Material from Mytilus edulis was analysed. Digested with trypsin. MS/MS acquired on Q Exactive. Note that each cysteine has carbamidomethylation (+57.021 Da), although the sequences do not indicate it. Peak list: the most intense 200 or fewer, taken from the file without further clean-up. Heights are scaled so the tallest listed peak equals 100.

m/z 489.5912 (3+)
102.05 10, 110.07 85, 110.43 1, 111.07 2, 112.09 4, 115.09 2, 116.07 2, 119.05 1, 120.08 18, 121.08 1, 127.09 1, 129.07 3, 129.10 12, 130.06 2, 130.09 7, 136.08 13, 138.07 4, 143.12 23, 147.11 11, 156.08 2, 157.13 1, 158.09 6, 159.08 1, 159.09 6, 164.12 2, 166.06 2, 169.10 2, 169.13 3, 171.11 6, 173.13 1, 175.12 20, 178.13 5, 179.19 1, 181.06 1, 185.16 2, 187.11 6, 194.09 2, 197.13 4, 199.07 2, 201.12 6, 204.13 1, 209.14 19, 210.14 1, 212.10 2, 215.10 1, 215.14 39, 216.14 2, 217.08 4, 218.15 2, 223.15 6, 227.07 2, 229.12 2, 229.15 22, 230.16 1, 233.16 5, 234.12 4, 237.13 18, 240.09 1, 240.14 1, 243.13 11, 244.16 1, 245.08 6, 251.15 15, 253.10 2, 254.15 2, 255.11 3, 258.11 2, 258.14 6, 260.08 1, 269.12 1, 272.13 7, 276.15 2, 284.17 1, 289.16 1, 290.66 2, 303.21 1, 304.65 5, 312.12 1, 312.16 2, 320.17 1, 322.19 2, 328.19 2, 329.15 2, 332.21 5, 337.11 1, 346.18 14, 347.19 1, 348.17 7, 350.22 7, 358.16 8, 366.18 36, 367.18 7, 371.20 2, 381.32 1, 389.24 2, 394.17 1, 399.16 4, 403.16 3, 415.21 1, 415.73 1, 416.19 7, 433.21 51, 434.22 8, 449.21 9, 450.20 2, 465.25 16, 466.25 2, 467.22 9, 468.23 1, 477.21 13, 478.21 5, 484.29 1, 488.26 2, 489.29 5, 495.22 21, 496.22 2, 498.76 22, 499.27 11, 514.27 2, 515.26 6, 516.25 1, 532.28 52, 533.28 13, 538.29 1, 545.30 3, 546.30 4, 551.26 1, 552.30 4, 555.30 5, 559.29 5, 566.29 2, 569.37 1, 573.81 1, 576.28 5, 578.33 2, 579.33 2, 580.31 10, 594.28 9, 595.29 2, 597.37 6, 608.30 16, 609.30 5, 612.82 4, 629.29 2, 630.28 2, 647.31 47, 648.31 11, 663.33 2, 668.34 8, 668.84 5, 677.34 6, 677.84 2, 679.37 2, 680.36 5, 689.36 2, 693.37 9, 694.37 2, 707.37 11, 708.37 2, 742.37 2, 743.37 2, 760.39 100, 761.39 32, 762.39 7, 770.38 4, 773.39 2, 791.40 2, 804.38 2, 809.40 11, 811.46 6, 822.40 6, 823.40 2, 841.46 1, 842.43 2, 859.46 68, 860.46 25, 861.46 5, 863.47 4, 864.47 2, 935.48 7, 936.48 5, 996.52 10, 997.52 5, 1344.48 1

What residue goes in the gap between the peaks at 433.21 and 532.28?
Gap: 99.07 | Match: valine (V) | Residue mass: 99.07

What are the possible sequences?
LEDLHVLDVSGNR
Estimated probability: 0.99
Alternative assignments: none in contention

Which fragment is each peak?
y7 (760.39) | imm H (110.07) | y8 (859.46) | y5 (532.28) | y4 (433.21) | y6 (647.31) | a2 (215.14) | int DLH (366.18) | y7 isotope (761.39) | y8 isotope (860.46) | y9^2 (498.76) | int EDLH (495.22) | y1 (175.12) | int HV-CO (209.14) | int HV (237.13) | int DLHV (465.25) | b5 (608.30) | int LH (251.15) | y3 (346.18) | y5 isotope (533.28) | y6 isotope (648.31) | b6 (707.37) | y9^2 isotope (499.27) | b2 (243.13) | imm E (102.05) | a5 (580.31) | y9 (996.52) | y4 isotope (434.22) | b3 (358.16) | y12-H2O^2 (668.34) | y2-NH3 (272.13) | int LHV (350.22) | y4-NH3 (416.19) | y7 2nd isotope (762.39) | int DLH isotope (367.18) | b8 (935.48) | y12^2 (677.34) | int ED (245.08) | int VS (187.11) | int DL-CO (201.12) | int LH-CO (223.15) | y1-NH3 (158.09) | y5-NH3 (515.26) | b5^2 (304.65) | y10^2 (555.30) | b8 isotope (936.48) | y12-H2O^2 isotope (668.84) | b5 isotope (609.30) | y8 2nd isotope (861.46) | y11^2 (612.82) | y10-H2O^2 (546.30) | imm R-NH3 (112.09) | int ED-CO (217.08) | y3-NH3 (329.15) | a2 isotope (216.14) | imm H isotope (111.07) | y7-NH3 (743.37) | int DLHV isotope (466.25) | y5-H2O (514.27) | b6 isotope (708.37) | int ED-H2O (227.07) | int EDLH isotope (496.22) | b6-H2O (689.36) | int DL (229.12) | y8-NH3 (842.43) | y12^2 isotope (677.84) | int VLD (328.19) | int VS-H2O (169.10) | y6-NH3 (630.28) | y6-H2O (629.29) | y8-H2O (841.46) | y3 isotope (347.19) | y2 (289.16) | int HV-CO isotope (210.14)

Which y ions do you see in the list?
y1, y2, y3, y4, y5, y6, y7, y8, y9, y10, y11 and y12.

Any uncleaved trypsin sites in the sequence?
No missed sites.

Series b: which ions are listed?
b2, b3, b5, b6 and b8.

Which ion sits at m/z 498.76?
m/z 498.76 is y9^2: the last 9 residues (HVLDVSGNR), charge 2+.